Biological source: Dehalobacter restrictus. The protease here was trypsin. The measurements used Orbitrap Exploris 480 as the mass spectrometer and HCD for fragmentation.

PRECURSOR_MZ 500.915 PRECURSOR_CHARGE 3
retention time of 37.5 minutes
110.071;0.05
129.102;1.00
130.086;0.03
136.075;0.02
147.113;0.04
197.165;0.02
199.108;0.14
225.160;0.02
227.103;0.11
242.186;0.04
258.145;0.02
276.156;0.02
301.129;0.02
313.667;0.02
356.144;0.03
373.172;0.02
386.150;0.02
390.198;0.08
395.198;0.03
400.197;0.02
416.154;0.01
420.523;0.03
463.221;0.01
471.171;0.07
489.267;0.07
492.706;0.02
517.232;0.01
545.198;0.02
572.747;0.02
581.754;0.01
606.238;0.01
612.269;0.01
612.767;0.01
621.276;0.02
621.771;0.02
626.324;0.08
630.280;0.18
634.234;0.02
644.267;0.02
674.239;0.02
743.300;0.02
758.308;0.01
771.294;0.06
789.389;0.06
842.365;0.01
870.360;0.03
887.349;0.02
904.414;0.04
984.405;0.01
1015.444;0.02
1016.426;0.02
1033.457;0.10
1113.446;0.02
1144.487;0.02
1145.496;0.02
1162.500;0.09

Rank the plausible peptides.
LKPEEDYHVNEK
Assignment confidence: almost certain, 99%
Not ruled out: none found

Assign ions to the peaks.
110.071,immonium H
129.102,y1-H2O
130.086,y1-NH3
136.075,immonium Y
147.113,y1
199.108,PE-CO internal
225.160,b2-NH3
227.103,PE internal
242.186,b2
258.145,y2-H2O
276.156,y2
301.129,YH internal
313.667,y5++
356.144,PEE internal
373.172,y3-NH3
390.198,y3
395.198,y6++
400.197,YHV internal
416.154,DYH internal
420.523,y10+++
463.221,y11+++
471.171,PEED internal
489.267,y4
517.232,y8++
545.198,EDYH internal
572.747,y9-H2O++
581.754,y9++
621.276,y10-H2O++
621.771,y10-NH3++
626.324,y5
630.280,y10++
634.234,PEEDY internal
771.294,PEEDYH internal
789.389,y6
904.414,y7
1015.444,y8-H2O
1016.426,y8-NH3
1033.457,y8
1144.487,y9-H2O
1145.496,y9-H2O 13C
1162.500,y9